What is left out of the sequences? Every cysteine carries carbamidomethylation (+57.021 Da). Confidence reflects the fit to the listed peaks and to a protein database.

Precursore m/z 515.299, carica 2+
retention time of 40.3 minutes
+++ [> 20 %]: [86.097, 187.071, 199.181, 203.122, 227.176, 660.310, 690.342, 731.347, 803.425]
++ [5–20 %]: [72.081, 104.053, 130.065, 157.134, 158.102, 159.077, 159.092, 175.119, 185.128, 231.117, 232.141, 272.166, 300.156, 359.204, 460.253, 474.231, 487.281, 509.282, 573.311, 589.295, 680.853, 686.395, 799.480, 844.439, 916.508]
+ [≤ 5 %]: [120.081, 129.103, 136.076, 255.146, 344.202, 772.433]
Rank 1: ILLTEVEGR, 99%
Mods: none | Molecular formula: C45H80N12O15 | Calculated monoisotopic mass: 1028.5866 Da | Explained intensity: 51% | Cleavages seen: 7 of 8 | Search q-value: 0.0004 | Organism: Frankia alni | Order taken from the database: V6-E7
Fragment matches:
72.081	imm(V)
86.097	imm(L/I)
159.077	int. EG-CO
175.119	y(1)
187.071	int. EG
199.181	a(2)
227.176	b(2)
232.141	y(2)
460.253	y(4)
589.295	y(5)
690.342	y(6)
803.425	y(7)
916.508	y(8)
Apparently also in the isolation window: MVLLGQVNR/2 at m/z 515.30, with b(2) 231.117, b(3) 344.202, y(5) 573.311, y(6) 686.395, y(7) 799.480

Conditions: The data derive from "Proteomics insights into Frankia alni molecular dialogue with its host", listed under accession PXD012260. Sample source (organism): Frankia alni ACN14a. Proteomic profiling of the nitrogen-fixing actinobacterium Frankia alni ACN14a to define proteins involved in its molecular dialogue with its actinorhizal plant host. Sample conditions: strain: ACN14a. The protease here was trypsin. What were the spectra measured on? Q Exactive.